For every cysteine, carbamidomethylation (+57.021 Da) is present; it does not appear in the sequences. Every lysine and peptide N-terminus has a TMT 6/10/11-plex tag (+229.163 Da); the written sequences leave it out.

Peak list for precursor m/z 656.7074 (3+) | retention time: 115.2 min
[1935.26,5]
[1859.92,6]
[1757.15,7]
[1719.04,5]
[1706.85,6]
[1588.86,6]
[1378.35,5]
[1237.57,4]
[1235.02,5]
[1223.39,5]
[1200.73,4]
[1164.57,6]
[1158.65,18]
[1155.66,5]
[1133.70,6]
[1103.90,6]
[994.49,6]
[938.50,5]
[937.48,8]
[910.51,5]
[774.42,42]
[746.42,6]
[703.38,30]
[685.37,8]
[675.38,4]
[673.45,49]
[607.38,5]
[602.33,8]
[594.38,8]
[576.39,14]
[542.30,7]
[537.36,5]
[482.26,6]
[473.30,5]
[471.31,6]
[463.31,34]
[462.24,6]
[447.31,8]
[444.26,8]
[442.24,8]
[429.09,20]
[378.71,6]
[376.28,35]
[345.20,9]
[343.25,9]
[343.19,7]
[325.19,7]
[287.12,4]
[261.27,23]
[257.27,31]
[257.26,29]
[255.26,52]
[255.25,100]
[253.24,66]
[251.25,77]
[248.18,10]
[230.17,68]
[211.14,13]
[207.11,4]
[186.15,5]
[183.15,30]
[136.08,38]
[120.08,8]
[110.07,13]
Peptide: DVTGTAYGTSIPISK [very high]
Mods: only the fixed ones; Molecular formula: C82[13C]8H148N18[15N]2O28; Mass error: +1.2 ppm; Intensity explained: 35%; Backbone bonds with an ion: 10 of 14; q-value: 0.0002; Protein: Sulfite oxidase (A0A3Q2DM92); Protein positions: 285-299; Measured neutral mass: 1967.100 Da; Residues whose order the peaks leave open: T3-G4, G8-I11
Ions assigned:
136.08,immonium Y
230.17,tag ion
345.20,b1
376.28,y1
444.26,b2
463.31,y2
576.39,y3
602.33,b4
673.45,y4
675.38,y11-NH3++
685.37,b5-H2O
703.38,b5
746.42,a6
774.42,b6
937.48,b7
1164.57,b10-H2O

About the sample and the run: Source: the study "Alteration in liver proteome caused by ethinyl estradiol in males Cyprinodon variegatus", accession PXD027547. The sample was obtained from Cyprinodon variegatus. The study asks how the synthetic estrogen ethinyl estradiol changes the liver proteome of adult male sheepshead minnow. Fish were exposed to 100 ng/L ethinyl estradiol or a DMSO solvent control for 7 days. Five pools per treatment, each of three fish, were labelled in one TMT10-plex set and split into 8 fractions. Sample conditions: run type: fraction series; material: liver; sex: male; TMT mix: 5 ethinyl estradiol 100 ng/L pools and 5 solvent control (DMSO) pools; time: 7 days exposure. Proteolysis was carried out with trypsin. Measurements were performed with LTQ Orbitrap Elite as the instrument.